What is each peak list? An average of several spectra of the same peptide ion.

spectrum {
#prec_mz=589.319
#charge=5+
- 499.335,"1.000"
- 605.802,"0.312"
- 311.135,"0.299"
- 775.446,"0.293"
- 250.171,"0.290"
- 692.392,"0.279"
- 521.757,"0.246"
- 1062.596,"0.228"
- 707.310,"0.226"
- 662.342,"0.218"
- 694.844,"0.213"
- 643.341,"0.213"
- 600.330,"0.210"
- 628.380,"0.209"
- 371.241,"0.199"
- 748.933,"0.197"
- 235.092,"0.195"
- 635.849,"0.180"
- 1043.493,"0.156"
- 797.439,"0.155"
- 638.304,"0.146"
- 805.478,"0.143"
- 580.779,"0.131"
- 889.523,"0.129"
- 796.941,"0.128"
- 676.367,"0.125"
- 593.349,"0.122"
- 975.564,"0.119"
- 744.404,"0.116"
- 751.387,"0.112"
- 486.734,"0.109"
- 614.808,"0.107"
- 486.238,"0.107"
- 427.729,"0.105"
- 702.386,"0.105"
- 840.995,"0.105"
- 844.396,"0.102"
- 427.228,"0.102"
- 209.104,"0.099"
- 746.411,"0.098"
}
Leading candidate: QAQVVM(+57.02)HDQAPALIIAHSTVFEPVRK (weak, 55%) / QAQVVMH(+57.02)DQAPALIIAHSTVFEPVRK (very weak, 35%) / QAQVVMHD(+57.02)QAPALIIAHSTVFEPVRK (very weak, 5%)
The site of the modification is ambiguous.
From protein: Dipeptide-binding protein (dppA, P23847); Taxon: Escherichia coli
Ions assigned for the leading candidate:
int. AH: 209.10
y4++: 250.17
b3-NH3+: 311.14
b4+: 427.23
y4+: 499.34
y16+++: 593.35
y10++: 600.33
y5+: 628.38
y11++: 635.85
y12++: 692.39
y13++: 748.93
y6+: 775.45
y14++: 805.48
y15++: 841.00
y16++: 889.52
y8+: 975.56
y9+: 1062.60

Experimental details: The origin of the sample is Escherichia coli. Fragmentation | HCD.